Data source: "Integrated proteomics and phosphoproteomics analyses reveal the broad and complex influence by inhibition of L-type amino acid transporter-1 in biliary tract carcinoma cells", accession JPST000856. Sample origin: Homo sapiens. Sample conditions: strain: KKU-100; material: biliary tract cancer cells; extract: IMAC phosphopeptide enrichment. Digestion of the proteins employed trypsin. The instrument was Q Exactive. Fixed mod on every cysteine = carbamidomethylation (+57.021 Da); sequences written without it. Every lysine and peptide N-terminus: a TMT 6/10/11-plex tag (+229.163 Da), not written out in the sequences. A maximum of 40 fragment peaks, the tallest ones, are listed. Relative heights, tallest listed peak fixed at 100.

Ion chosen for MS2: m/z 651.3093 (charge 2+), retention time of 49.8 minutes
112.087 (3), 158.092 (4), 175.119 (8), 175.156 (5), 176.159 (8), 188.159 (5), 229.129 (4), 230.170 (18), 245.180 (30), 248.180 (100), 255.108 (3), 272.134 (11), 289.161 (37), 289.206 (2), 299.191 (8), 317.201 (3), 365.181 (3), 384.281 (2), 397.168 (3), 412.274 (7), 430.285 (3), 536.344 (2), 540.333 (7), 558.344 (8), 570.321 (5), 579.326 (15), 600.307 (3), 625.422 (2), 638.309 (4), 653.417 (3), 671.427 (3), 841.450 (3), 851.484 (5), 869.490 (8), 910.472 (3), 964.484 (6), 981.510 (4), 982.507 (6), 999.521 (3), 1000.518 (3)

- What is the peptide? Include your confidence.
  S(ph)LQLM(ox)DNR
Certainty: 99%

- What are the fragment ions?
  [(112.087, "R-NH3 immonium"), (158.092, "y1-NH3"), (175.119, "y1"), (230.170, "whole tag"), (272.134, "y2-NH3"), (289.161, "y2"), (397.168, "b1"), (412.274, "b2-H3PO4"), (540.333, "b3-H3PO4"), (600.307, "y5-CH4SO"), (638.309, "b3"), (653.417, "b4-H3PO4"), (841.450, "y7-CH4SO")]